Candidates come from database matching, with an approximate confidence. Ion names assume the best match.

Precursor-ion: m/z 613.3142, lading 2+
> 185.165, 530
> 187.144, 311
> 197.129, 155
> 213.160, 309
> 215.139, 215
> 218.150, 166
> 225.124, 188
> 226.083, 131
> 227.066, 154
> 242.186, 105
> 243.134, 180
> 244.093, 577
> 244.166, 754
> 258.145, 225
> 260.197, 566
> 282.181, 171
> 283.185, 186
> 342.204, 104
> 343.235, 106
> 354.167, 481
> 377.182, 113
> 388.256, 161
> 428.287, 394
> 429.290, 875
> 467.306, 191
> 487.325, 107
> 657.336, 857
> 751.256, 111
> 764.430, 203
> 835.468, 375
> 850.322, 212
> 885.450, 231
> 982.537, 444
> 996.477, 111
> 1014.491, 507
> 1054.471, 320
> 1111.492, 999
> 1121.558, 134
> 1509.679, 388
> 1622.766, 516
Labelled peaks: 388.256 is y3 +IQK | 487.325 is y4 +V | 764.430 is y6 +NY | 835.468 is y7 +A | 982.537 is y8 +F | 244.093 is b2 +DQ | 258.145 is y2-17 | 226.083 is b2-18 | 227.066 is b2-17
Ranking:
1. DQFANYVIQK, very strong
Modified residues: none | Formula: C56H84N14O17 | Precursor mass error: -0.0 ppm | Bond coverage: 5 of 9 | From protein: mRNA-binding protein PUF3 (PUF3, Q07807) | Observed mass: 1224.614 Da | Residues the ladder does not order: D1-Q2, N5-Y6, I8-K10

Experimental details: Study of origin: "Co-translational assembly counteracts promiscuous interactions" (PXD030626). Source species: Saccharomyces cerevisiae. Sample conditions: material: affinity pull-down eluate. Peptides were produced with trypsin as the protease. Spectra from Orbitrap Fusion Lumos. Charge deconvolution was applied to those fragments whose charge was readable.